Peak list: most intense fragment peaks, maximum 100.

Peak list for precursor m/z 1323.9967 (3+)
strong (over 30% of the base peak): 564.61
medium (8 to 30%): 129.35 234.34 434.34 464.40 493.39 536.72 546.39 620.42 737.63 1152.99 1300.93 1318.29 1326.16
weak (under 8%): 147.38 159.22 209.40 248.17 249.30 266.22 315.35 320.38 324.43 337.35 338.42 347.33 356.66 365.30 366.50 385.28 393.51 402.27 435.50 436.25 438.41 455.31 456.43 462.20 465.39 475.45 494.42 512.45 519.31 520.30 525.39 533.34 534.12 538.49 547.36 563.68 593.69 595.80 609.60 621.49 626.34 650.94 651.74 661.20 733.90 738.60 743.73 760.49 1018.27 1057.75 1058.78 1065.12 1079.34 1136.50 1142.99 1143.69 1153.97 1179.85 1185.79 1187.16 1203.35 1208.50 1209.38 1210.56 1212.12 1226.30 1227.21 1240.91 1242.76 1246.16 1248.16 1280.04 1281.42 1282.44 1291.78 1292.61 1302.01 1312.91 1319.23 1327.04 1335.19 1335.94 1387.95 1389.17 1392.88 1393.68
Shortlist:
1) KVQHAPPEMGPQPSAEASWQFFMSDKPLNLSVSLSK at M+1 (0.80)
2) KVQHAPPEMGPQ(deam)PSAEASWQFFMSDKPLNLSVSLSK (0.05)
3) something unlisted (0.15)
The 1 Da shift has two readings: isotope or deamidation.
From protein: S-arrestin (Sag, P20443)
Organism: Mus musculus
Fragment matches, taking the likeliest candidate:
* 564.61 = b5
* 434.34 = y4
* 493.39 = b4
* 620.42 = y6
* 234.34 = y2
* 1326.16 = b24-H2O++ or y24-H2O++
* 129.35 = y1-H2O
* 1300.93 = y12
* 1152.99 = b21++
* 546.39 = b5-H2O
* 347.33 = y3
* 1185.79 = y11
* 533.34 = y5
* 1057.75 = y10
* 1302.01 = y12 iso1
* 435.50 = y4 iso1
* 494.42 = b4 iso1
* 1387.95 = y13
* 1058.78 = y10 iso1
* 159.22 = immonium W
* 621.49 = y6 iso1

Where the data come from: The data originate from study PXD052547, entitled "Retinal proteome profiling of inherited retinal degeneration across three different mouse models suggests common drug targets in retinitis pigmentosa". The sample was taken from Mus musculus. Sample conditions: material: retina; genotype: RhoP23H/WT heterozygous; health: retinitis pigmentosa model (autosomal dominant). Proteins were cut into peptides with trypsin. Data were collected with HCD fragmentation on Orbitrap Fusion Lumos. Low-resolution MS/MS; allow 0.5 m/z on fragment masses.